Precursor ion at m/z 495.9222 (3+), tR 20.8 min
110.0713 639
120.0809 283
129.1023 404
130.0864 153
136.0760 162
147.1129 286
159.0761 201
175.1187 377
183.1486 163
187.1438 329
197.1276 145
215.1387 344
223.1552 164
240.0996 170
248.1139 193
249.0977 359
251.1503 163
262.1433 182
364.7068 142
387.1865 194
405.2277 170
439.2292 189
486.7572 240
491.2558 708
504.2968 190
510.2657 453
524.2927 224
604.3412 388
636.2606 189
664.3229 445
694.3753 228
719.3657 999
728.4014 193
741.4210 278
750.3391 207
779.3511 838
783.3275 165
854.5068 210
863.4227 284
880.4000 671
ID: QHVKPLFNMEDK
Confidence in the match: good, 90%
Formula: C66H104N18O19S; Precursor error: +0.1 ppm; Share of listed intensity explained: 23%; Backbone bonds with an ion: 4 of 11; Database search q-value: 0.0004; Protein: Bleomycin hydrolase (BLMH, A0AAA9S1Z8); Position in protein: 269-280; Stretches of unproven order: Q1-L6, N8-E10
Ions assigned:
- Imm-H, 110.0713
- Imm-F, 120.0809
- y(1)-H2O, 129.1023
- y(1)-NH3, 130.0864
- y(1), 147.1129
- b(2)-H2O, 248.1139
- b(2)-NH3, 249.0977
- y(2), 262.1433
- y(5), 636.2606
- y(6), 783.3275
Another precursor seems to contribute: TGIDLGTTGR (2+, m/z 495.77): b(2) 159.0761, y(1) 175.1187, b(4) 387.1865, y(5) 491.2558, y(6) 604.3412, y(7) 719.3657

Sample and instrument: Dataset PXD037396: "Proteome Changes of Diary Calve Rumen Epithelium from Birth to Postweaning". The origin of the sample is Bos taurus. The sample: strain: Holstein; material: rumen epithelium. The protease used was trypsin. For these measurements the instrument was Q Exactive HF and fragmentation was done by HCD.